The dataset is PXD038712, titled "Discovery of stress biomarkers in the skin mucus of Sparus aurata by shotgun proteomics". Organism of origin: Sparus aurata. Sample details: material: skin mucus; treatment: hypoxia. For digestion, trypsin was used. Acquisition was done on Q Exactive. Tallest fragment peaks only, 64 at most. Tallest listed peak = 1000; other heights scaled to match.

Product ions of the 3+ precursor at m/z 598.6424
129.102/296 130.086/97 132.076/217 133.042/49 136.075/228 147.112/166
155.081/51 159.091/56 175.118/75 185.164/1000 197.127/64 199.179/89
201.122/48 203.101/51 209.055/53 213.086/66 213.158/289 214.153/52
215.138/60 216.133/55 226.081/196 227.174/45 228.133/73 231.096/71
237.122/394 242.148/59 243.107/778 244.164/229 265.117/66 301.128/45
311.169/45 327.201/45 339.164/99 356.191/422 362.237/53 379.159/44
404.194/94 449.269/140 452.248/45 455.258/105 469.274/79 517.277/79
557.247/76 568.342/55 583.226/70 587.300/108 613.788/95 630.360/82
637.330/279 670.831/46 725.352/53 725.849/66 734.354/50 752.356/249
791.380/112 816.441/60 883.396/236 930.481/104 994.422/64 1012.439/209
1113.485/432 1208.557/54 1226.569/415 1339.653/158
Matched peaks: 147.112 y1 | 362.237 y3 | 449.269 y4 | 637.330 y6 | 752.356 y7 | 883.396 y8 | 1012.439 y9 | 1113.485 y10 | 557.247 y10++ | 1226.569 y11 | 613.788 y11++ | 1339.653 y12 | 734.354 y13++ | 791.380 y14++ | 213.158 b2 | 327.201 b3 | 455.258 b4 | 568.342 b5 | 129.102 y1-H2O | 130.086 y1-NH3 | 216.133 y4-H2O++ | 994.422 y9-H2O | 1208.557 y11-H2O | 725.352 y13-H2O++ | 725.849 y13-NH3++ | 185.164 a2 | 197.127 internal LT-H2O | 199.179 internal IL-CO | 203.101 internal TE-CO | 213.086 internal TE-H2O | 214.153 internal QI-CO | 215.138 internal LT | 227.174 internal IL | 228.133 internal IN | 231.096 internal TE | 242.148 internal QI | 243.107 internal NQ | 356.191 internal INQ | 469.274 internal INQI
Likeliest peptide: VINQILTEMDGMSSKK (0.99)
Chemical formula: C75H132N20O26S2
Mass error: -0.5 ppm
Intensity explained: 72%
Bond coverage: 12 of 15
Protein match: Transitional endoplasmic reticulum ATPase (VCP, A0A671VWG5)
Protein positions: 600-615
Observed mass: 1792.905 Da
Order not fixed by the main ion series: V1-I2, G11-M12, S14-K15